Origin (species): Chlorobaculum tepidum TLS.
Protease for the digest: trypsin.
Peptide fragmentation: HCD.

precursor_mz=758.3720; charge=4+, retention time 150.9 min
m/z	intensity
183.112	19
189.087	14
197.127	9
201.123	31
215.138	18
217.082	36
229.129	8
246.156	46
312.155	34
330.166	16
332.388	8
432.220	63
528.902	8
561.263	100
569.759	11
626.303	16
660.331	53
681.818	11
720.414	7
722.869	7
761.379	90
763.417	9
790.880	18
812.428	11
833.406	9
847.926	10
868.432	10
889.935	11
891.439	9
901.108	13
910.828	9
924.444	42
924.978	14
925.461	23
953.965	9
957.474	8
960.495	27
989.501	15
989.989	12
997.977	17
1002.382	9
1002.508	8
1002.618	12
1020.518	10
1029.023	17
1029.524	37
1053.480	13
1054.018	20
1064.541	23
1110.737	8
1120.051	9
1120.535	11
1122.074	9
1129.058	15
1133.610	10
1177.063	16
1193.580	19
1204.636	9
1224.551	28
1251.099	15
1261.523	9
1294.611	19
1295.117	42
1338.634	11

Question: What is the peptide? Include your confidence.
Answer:
- ISELSDEEAHAIREIIGNEYTVEGEAR - confident

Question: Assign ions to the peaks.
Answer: 183.112 -> b2-H2O+; 189.087 -> internal-SE-CO; 201.123 -> b2+; 217.082 -> internal-SE; 229.129 -> y2-NH3+; 246.156 -> y2+; 312.155 -> b3-H2O+; 330.166 -> b3+; 432.220 -> y4+; 561.263 -> y5+; 660.331 -> y6+; 761.379 -> y7+; 790.880 -> b14++; 868.432 -> y15++; 901.108 -> y24+++; 924.444 -> y8+; 924.978 -> y16++; 960.495 -> y17++; 989.501 -> b18++; 1020.518 -> y18-NH3++; 1029.023 -> y18++; 1029.524 -> y18++ M+1; 1053.480 -> y9+; 1054.018 -> b19++; 1064.541 -> y19++; 1120.051 -> y20-H2O++; 1129.058 -> y20++; 1177.063 -> b21-H2O++; 1193.580 -> y21++; 1224.551 -> y11+; 1251.099 -> y22++; 1294.611 -> y23++; 1295.117 -> y23++ M+1

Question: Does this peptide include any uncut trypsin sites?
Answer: 1, after R13.

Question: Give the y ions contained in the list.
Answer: y2, y4, y5, y6, y7, y8, y9, y11, y15, y16, y17, y18, y19, y20, y21, y22, y23 and y24.

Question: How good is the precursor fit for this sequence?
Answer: We calculate m/z 758.3717, so the error is +0.4 ppm.